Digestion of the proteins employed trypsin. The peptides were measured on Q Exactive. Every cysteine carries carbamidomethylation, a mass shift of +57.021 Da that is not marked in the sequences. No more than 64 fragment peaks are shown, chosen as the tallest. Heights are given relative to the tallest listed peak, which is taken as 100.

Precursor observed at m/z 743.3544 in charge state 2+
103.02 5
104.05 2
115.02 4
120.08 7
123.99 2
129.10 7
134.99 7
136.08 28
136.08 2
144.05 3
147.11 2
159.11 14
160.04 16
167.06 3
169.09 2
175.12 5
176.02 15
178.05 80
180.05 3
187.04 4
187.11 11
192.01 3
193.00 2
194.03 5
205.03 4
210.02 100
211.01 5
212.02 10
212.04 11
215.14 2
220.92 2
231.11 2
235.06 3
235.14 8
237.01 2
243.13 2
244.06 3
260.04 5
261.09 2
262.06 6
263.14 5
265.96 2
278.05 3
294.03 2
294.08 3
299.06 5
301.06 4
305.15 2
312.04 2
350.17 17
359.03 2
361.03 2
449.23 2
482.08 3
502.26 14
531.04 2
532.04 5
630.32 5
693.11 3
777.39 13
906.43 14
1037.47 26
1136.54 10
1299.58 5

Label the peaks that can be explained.
175.12  y1 +R
502.26  y4 +PTE
630.32  y5 +Q
777.39  y6 +F
906.43  y7 +E
1037.47  y8 +M
1136.54  y9 +V
187.11  b2 +SV
350.17  b3 +Y
449.23  b4 +V
159.11  a2
104.05  imm. M
120.08  imm. F
136.08  imm. Y

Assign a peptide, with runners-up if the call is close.
SVYVMEFQPTER (confident, 99%)

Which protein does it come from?
Gem-associated protein 5 (rig, Q86BY9), residues 765 to 776.

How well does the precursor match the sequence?
The calculated m/z comes out at 743.3558, for an error of -1.8 ppm.

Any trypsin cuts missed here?
No missed cleavages.